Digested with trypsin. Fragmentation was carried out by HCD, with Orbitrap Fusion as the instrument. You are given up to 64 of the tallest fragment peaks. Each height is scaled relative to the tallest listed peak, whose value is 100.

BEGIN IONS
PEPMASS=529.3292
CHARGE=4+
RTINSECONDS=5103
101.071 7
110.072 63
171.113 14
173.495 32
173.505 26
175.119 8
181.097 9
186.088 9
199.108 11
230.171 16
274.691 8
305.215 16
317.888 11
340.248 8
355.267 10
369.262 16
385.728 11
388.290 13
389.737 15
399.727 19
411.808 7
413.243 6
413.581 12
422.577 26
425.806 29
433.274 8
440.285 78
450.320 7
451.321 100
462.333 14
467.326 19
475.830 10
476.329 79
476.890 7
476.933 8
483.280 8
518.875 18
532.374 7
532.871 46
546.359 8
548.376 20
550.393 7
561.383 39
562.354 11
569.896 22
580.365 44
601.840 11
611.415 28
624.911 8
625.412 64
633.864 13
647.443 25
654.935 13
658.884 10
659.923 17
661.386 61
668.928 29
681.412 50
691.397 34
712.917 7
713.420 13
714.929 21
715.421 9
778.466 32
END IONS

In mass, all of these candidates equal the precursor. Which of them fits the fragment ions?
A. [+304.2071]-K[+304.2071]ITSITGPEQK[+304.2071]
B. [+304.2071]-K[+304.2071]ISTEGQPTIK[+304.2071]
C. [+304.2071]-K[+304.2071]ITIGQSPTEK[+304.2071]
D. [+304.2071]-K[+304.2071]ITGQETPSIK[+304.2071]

C, which is [+304.2071]-K[+304.2071]ITIGQSPTEK[+304.2071].

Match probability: 0.99
Peak annotations: y1 (451.321); b3^2+ (476.329); b6^2+ (625.412); y3 (681.412); b4^2+ (532.871); y2 (580.365); b5^2+ (561.383); y4 (778.466); b7^2+ (668.928); b2^2+ (425.806); b3-18^2+ (467.326); b7-18^2+ (659.923); intact tag (305.215); b1^2+ (369.262); y4^2+ (389.737); internal-IG (171.113); y2-18 (562.354); internal-PT (199.108); internal-PT-18 (181.097); internal-GQ (186.088); immonium Q (101.071)